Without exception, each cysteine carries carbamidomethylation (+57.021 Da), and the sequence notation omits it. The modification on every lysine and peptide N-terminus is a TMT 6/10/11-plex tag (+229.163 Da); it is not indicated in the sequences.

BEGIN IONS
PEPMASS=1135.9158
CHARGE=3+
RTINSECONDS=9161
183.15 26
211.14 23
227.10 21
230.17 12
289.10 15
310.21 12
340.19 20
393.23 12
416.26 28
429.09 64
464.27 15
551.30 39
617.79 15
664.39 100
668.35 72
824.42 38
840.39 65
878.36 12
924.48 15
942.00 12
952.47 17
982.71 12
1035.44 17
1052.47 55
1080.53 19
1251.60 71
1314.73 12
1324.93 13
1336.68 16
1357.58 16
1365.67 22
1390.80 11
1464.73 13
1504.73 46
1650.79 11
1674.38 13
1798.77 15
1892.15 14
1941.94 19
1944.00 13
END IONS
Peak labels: 416.26 y3 +LQR, 668.35 y5 +HD, 840.39 y7 +GD, 1052.47 y9 +PD, 1504.73 y13, 393.23 b1 +Y, 464.27 b2 +A, 551.30 b3 +S, 664.39 b4 +I, 824.42 b5 +C, 952.47 b6 +Q, 1080.53 b7 +Q, 1251.60 b9 +NG, 1035.44 y9-NH3, 924.48 a6, 183.15 internal PI-CO, 211.14 internal PI, 227.10 internal EP, 289.10 internal CQ, 310.21 internal LVP, 340.19 internal PEI, 230.17 whole tag
Top hit: YASICQQNGLVPIVEPEILPDGDHDLQR - probable, 90%
Modifications: only the fixed ones | Monoisotopic mass: 3404.7237 Da | From protein: Fructose-bisphosphate aldolase (A0A3Q2GRH8) | Taxon: Cyprinodon variegatus | Precursor neutral mass: 3404.726 Da

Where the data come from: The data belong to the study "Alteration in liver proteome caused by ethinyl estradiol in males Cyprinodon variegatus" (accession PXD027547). Organism: Cyprinodon variegatus. The sample: run type: fraction series; material: liver; sex: male; TMT mix: 5 ethinyl estradiol 100 ng/L pools and 5 solvent control (DMSO) pools; time: 7 days exposure. The enzyme used for digestion was trypsin. Instrument of acquisition: LTQ Orbitrap Elite.